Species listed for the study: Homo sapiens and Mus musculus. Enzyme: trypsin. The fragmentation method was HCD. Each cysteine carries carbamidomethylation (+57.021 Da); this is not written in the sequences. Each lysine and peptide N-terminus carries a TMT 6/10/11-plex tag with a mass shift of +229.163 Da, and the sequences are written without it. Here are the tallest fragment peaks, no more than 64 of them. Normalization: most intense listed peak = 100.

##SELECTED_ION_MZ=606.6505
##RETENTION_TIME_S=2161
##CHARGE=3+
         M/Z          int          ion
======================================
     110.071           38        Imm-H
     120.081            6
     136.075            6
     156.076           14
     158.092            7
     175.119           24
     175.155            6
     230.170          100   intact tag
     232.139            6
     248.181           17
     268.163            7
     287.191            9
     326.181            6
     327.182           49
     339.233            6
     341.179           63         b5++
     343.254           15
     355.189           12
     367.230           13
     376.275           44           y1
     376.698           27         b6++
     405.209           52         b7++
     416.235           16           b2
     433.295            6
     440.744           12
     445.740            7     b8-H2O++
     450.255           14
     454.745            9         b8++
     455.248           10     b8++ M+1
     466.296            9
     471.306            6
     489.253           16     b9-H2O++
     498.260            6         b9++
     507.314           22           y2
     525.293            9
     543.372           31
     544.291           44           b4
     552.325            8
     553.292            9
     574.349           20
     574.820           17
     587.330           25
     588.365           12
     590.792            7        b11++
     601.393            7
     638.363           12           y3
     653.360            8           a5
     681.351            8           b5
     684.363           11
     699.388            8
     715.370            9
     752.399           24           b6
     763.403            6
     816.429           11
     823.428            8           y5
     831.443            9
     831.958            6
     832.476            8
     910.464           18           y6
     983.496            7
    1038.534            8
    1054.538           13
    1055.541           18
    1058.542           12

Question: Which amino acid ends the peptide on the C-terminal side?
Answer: Lysine [K].

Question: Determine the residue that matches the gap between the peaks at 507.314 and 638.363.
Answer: The difference is 131.049, which corresponds to methionine (M), residue mass 131.040.

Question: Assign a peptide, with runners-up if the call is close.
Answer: ADAGHAGVSANMMK
P(correct): 99%

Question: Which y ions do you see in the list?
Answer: y1, y2, y3, y5 and y6.

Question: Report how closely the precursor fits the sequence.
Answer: Theoretical m/z 606.6516; mass error -1.8 ppm.